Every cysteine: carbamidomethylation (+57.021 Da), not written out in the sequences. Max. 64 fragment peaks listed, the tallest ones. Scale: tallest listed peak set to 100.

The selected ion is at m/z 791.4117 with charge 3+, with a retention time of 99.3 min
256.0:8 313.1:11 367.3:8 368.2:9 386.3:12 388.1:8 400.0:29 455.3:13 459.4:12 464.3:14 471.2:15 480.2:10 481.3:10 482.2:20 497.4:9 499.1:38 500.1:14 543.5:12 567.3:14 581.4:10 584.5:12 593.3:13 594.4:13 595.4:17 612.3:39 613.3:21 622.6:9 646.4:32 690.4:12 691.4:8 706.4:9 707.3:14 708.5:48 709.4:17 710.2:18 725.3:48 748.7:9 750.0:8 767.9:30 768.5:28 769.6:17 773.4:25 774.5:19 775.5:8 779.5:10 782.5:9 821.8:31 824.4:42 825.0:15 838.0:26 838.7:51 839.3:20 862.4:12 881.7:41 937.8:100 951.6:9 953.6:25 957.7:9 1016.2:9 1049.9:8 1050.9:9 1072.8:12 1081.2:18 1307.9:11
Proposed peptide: DINGVLLLDKPQGM(ox)SSNDALQK (0.99)
Modifications: oxidation on M14
Formula: C100H170N28O36S
Calculated monoisotopic mass: 2371.2053 Da
Mass error: +3.3 ppm
Explained intensity: 43%
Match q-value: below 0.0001
Precursor neutral mass: 2371.213 Da
Order taken from the database: D1-I2, N3-G4, P11-M14, S15-D18, Q21-K22
Fragment assignments: y3+ (388.1), y4+ (459.4), y8+ (862.4), y12++ (646.4), y13++ (710.2), y14++ (767.9), y15++ (824.4), y17++ (937.8), y20++ (1072.8), b4+ (400.0), b5+ (499.1), b6+ (612.3), b7+ (725.3), b9+ (953.6), b18++ (957.7), b20++ (1049.9), b7-H2O+ (707.3), a5+ (471.2), b5+ M+1 (500.1), b6+ M+1 (613.3)

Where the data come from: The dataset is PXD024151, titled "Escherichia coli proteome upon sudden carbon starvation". Sample origin: Escherichia coli. Recorded for this sample: material: cells. Proteins were digested with trypsin. Precursors were fragmented using CID; instrument: LTQ Orbitrap Elite. MS2 resolution: low (0.5 m/z tolerance).